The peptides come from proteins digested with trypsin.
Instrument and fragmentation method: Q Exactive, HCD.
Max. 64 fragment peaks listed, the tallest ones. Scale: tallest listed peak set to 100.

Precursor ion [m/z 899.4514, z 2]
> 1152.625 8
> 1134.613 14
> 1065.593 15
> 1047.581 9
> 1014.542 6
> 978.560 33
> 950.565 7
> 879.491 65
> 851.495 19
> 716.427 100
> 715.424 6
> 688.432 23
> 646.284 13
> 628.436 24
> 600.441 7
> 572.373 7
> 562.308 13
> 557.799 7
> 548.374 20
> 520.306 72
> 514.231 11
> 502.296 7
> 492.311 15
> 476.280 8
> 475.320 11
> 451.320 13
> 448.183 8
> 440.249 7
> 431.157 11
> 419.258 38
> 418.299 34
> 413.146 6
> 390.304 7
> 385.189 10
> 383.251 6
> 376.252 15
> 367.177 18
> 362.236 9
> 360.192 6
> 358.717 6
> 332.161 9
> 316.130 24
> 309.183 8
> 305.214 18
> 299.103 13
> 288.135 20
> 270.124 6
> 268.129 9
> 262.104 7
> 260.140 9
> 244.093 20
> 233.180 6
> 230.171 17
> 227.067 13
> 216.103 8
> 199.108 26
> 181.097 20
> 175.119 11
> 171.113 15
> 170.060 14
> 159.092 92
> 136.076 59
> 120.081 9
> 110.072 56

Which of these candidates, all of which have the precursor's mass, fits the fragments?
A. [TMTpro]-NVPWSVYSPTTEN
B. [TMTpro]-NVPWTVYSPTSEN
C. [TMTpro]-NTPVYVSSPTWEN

Answer C: [TMTpro]-NTPVYVSSPTWEN. b and y ions matched in the spectrum: 2 for A, 2 for B and 10 for C.

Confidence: near certain
Identified fragments: y2 = 262.104; y3 = 448.183; y5 = 646.284; b1 = 419.258; b2 = 520.306; b4 = 716.427; b5 = 879.491; b6 = 978.560; b7 = 1065.593; b8 = 1152.625; y2-H2O = 244.093; y3-NH3 = 431.157; b2-H2O = 502.296; b7-H2O = 1047.581; b8-H2O = 1134.613; a2 = 492.311; a4 = 688.432; a5 = 851.495; a6 = 950.565; internal-TP-CO = 171.113; internal-TP-H2O = 181.097; internal-TP = 199.108; internal-TW-CO = 260.140; internal-TW-H2O = 270.124; internal-TW = 288.135; internal-WE = 316.130; internal-PVY = 360.192; internal-PTW-H2O = 367.177; internal-PTW = 385.189; internal-PTWE = 514.231; imm(Y) = 136.076; imm(W) = 159.092; intact tag = 305.214